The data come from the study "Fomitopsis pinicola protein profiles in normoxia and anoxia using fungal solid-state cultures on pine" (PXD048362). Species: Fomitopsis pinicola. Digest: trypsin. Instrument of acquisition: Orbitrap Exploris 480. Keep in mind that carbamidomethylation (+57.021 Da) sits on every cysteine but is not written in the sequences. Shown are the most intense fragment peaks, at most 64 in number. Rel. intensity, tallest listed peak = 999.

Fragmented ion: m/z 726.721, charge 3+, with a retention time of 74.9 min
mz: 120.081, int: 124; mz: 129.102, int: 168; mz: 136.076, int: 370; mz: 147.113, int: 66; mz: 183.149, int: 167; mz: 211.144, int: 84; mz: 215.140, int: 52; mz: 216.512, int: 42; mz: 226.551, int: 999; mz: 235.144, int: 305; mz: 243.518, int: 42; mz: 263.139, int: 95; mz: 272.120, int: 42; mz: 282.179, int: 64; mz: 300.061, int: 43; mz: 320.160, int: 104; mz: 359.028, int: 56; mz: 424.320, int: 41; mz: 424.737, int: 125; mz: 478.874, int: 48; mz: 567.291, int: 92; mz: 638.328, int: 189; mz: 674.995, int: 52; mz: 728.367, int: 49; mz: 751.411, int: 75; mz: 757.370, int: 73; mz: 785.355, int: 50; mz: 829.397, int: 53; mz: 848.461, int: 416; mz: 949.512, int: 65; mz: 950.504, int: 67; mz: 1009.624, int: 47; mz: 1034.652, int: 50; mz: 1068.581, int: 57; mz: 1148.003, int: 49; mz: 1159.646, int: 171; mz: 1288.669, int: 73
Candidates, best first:
* VYGVDDLKEPLTPLASAYAR (confidence 0.90)
PTMs: none; Explained intensity: 51%; Backbone bonds with an ion: 8 of 19; Measured neutral mass: 2177.141 Da; Residues the ladder does not order: V1-Y2, V4-E9, P10-L11, S16-R20
Interpreted peaks: 567.291 y5, 638.328 y6, 751.411 y7, 848.461 y8, 424.737 y8 2+, 949.512 y9, 1159.646 y11, 263.139 b2, 320.160 b3, 235.144 a2, 183.149 int. PL-CO, 211.144 int. PL, 215.140 int. LT, 282.179 int. PLA, 136.076 Imm-Y